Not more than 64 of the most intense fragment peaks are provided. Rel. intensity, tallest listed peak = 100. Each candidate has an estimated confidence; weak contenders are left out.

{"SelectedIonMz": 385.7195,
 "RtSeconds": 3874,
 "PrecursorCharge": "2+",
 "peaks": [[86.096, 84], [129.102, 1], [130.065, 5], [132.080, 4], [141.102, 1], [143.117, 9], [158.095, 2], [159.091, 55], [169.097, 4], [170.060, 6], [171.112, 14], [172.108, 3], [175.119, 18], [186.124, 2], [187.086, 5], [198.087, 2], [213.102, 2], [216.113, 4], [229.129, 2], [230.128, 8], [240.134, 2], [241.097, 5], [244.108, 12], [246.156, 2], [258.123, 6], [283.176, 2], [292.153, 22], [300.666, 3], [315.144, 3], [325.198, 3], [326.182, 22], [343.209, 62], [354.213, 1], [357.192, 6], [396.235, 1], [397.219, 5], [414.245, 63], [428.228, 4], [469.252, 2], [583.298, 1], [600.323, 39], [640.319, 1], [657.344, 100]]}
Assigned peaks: y1 +R 175.119, y2 +A 246.156, y3 +P 343.209, y4 +A 414.245, y5 +W 600.323, y5++ 300.666, y6 +G 657.344, b2 +IG 171.112, b3 +W 357.192, b4 +A 428.228, y1-NH3 158.095, y2-NH3 229.129, y3-H2O 325.198, y3-NH3 326.182, y4-H2O 396.235, y4-NH3 397.219, y5-NH3 583.298, y5-NH3++ 292.153, y6-NH3 640.319, a2 143.117, int. AP-CO 141.102, int. AP 169.097, int. GW-CO 216.113, int. WA-CO 230.128, int. APA 240.134, int. GW 244.108, int. WA 258.123, int. GWA 315.144, immonium L/I 86.096, immonium W 159.091
Match: IGWAPAR, probability 99%
PTMs: none
Precursor error: +1.2 ppm
Intensity explained: 93%
Cleavages seen: 6 of 6
Organism: [Clostridium] asparagiforme
Order taken from the database: none

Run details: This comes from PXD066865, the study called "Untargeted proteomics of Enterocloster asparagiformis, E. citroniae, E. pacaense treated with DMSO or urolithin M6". Sample conditions: material: cell lysate; treatment: vehicle (DMSO); time: 4 h. Digestion was done with trypsin. Acquired on Orbitrap Fusion.